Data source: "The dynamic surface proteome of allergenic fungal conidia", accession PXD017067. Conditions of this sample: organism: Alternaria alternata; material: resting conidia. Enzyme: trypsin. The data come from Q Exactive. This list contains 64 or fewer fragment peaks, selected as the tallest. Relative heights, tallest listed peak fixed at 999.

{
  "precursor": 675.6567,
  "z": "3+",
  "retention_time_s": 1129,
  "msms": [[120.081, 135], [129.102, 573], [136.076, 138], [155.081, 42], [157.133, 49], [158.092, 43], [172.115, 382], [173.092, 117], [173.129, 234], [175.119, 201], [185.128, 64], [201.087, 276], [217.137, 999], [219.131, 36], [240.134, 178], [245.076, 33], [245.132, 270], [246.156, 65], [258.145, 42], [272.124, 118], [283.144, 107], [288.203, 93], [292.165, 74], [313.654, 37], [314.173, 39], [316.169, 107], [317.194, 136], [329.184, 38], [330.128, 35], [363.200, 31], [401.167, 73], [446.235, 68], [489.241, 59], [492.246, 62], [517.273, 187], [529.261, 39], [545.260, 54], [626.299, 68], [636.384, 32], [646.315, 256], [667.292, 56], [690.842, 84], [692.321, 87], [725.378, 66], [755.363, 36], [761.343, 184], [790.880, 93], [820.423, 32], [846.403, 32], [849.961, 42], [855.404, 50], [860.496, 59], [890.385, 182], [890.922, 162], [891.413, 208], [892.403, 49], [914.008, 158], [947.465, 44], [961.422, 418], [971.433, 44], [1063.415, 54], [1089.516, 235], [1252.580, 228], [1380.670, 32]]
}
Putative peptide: MLAEAEKYKAEDEAEAAR (prob. 99%)
Precursor mass error: -1.9 ppm | Share of listed intensity explained: 67% | Bonds covered: 17 of 17 | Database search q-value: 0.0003 | Order not shown by the fragments: none
Peak annotations:
  136.076 immonium Y
  157.133 int LA-CO
  158.092 y1-NH3
  173.092 int AE-CO
  175.119 y1
  185.128 int LA
  201.087 int AE
  217.137 a2
  240.134 int EK-H2O
  245.076 int ED
  245.132 b2
  246.156 y2
  258.145 int EK
  272.124 int AEA
  292.165 int KY
  314.173 int LAE
  316.169 b3
  317.194 y3
  329.184 int AEK
  330.128 int EAE
  363.200 int YKA
  401.167 int AEAE
  446.235 y4
  492.246 int AEKY
  517.273 y5
  545.260 y10^2
  646.315 y6
  690.842 y12^2
  755.363 y13^2
  761.343 y7
  790.880 y14^2
  846.403 y15-H2O^2
  855.404 y15^2
  890.385 y8
  890.922 y16^2
  947.465 y17^2
  961.422 y9
  1089.516 y10
  1252.580 y11
  1380.670 y12